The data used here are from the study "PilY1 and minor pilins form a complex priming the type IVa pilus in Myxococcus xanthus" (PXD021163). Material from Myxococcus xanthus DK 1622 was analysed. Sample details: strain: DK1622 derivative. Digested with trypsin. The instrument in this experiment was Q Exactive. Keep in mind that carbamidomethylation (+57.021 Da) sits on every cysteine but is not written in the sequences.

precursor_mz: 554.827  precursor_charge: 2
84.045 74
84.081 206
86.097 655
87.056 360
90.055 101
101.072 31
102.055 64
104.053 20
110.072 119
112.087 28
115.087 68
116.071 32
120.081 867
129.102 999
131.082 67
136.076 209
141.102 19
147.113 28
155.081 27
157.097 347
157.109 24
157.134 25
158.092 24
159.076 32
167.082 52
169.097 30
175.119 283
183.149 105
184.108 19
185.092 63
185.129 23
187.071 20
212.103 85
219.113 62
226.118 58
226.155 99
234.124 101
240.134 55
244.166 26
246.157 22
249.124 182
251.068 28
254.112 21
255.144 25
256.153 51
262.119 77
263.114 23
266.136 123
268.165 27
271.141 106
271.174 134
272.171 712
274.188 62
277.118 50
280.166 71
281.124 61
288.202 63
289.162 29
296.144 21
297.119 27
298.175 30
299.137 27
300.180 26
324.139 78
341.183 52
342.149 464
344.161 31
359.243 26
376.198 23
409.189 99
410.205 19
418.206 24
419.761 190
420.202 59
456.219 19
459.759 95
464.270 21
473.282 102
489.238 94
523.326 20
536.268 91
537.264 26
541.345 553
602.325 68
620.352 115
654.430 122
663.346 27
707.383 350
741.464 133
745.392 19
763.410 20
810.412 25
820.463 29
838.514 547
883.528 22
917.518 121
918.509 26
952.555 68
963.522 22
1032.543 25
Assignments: 86.097 is imm(L/I), 87.056 is imm(N), 112.087 is imm(R-NH3), 129.102 is a2, 157.097 is b2, 157.109 is y1-H2O, 158.092 is y1-NH3, 175.119 is y1, 254.112 is b3-NH3, 268.165 is int PAV, 271.141 is b3, 271.174 is y5++, 274.188 is y2, 280.166 is int PSL-H2O, 281.124 is int NPS-H2O, 298.175 is int PSL, 299.137 is int NPS, 419.761 is y8++, 541.345 is y5, 654.430 is y6, 741.464 is y7, 838.514 is y8, 952.555 is y9
Best match: GVNPSLPAVVR (almost certain)
Modifications: none | Backbone bonds with an ion: 7 of 10 | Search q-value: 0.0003 | Taxon: Myxococcus xanthus | Order not fixed by the main ion series: G1-V2, P7-V9